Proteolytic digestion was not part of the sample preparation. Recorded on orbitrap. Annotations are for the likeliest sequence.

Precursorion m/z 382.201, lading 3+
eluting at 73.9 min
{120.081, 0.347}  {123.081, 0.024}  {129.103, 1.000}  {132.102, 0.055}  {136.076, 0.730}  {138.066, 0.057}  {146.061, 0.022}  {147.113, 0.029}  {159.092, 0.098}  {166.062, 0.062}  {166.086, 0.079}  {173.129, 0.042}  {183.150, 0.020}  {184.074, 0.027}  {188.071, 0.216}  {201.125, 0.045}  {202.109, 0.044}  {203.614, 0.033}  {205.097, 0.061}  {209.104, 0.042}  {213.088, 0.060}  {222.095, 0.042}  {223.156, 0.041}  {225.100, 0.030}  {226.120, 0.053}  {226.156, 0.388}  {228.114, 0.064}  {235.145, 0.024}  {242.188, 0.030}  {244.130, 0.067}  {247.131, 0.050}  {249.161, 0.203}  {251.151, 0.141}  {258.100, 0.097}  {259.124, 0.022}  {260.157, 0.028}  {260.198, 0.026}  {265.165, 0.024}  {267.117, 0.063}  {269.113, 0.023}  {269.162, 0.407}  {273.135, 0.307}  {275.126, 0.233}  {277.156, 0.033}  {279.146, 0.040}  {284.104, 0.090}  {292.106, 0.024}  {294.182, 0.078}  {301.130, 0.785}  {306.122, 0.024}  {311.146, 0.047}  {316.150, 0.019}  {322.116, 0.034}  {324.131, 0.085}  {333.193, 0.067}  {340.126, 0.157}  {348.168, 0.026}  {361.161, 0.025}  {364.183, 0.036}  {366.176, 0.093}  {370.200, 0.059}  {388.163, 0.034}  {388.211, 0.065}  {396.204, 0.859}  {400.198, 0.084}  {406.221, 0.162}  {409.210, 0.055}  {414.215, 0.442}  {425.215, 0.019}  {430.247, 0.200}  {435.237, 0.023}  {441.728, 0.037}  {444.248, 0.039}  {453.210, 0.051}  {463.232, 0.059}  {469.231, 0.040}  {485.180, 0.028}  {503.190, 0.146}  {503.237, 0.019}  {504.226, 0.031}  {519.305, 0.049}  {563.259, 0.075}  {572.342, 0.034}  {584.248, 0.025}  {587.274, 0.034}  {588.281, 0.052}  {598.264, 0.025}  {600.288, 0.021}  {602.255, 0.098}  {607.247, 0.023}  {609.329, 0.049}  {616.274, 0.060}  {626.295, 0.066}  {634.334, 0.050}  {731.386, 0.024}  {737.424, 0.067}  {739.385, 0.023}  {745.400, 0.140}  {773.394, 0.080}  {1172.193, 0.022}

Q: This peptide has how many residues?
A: Its length is 9 residues.

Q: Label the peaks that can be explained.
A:
- 132.102: y1
- 136.076: imm Y
- 203.614: y3(2+)
- 247.131: b4-H2O(2+)
- 251.151: y2-H2O
- 260.157: y4(2+)
- 269.162: y2
- 273.135: a2
- 301.130: b2
- 366.176: int. DLH
- 388.211: y3-H2O
- 396.204: b3-H2O
- 406.221: y3
- 414.215: b3
- 463.232: int. PDLH
- 503.237: int. DLHH
- 519.305: y4
- 600.288: int. PDLHH
- 626.295: b5
- 634.334: y5
- 731.386: y6
- 739.385: b6

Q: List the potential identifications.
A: HYLPDLHHL - 99%

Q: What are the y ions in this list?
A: y1, y2, y3, y4, y5 and y6.